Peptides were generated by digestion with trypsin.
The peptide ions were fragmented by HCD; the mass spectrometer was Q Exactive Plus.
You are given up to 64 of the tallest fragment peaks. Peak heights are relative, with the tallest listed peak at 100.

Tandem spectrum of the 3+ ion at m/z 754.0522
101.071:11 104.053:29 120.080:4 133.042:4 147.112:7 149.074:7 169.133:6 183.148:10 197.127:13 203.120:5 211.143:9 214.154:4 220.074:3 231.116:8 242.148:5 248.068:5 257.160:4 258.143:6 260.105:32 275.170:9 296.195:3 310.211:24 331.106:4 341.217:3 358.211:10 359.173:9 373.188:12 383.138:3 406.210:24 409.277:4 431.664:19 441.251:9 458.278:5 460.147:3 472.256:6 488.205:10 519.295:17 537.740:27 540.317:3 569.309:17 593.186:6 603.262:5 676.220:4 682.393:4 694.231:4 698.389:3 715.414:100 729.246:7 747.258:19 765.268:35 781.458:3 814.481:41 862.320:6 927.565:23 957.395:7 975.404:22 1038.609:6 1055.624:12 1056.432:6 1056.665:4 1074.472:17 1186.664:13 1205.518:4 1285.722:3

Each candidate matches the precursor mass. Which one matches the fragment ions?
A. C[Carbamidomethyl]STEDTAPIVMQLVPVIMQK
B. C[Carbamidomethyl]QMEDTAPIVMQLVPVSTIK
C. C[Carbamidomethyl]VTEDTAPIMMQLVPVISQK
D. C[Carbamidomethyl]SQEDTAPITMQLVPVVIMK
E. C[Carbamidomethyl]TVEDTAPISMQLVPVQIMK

A, that is, C[Carbamidomethyl]STEDTAPIVMQLVPVIMQK.

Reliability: near certain, 99%
Fragment matches:
715.41 → y(6)
814.48 → y(7)
765.27 → b(7)
260.11 → int. MQ
104.05 → imm. M
310.21 → int. PIV
406.21 → y(3)
927.57 → y(8)
975.40 → b(9)
747.26 → b(7)-H2O
1074.47 → b(10)
569.31 → int. PIVMQ
519.30 → y(4)
1186.66 → y(10)
197.13 → int. VP
373.19 → int. MQL
1055.62 → y(9)
101.07 → imm. Q
183.15 → int. PI-CO
358.21 → y(6)²⁺
441.25 → int. PIVM
211.14 → int. PI
359.17 → int. VMQ
275.17 → y(2)
231.12 → int. VM
957.40 → b(9)-H2O
147.11 → y(1)
593.19 → b(5)
862.32 → b(8)
258.14 → y(2)-NH3
472.26 → int. IVMQ
169.13 → int. VP-CO
203.12 → int. VM-CO
248.07 → b(2)
242.15 → int. QL
133.04 → a(1)
694.23 → b(6)
214.15 → int. QL-CO
682.39 → int. PIVMQL
676.22 → b(6)-H2O
257.16 → y(2)-H2O
409.28 → int. LVPV
331.11 → b(3)-H2O
1205.52 → b(11)
341.22 → int. QLV
220.07 → a(2)
698.39 → y(6)-NH3
1285.72 → y(11)
296.20 → int. VPV
460.15 → b(4)-H2O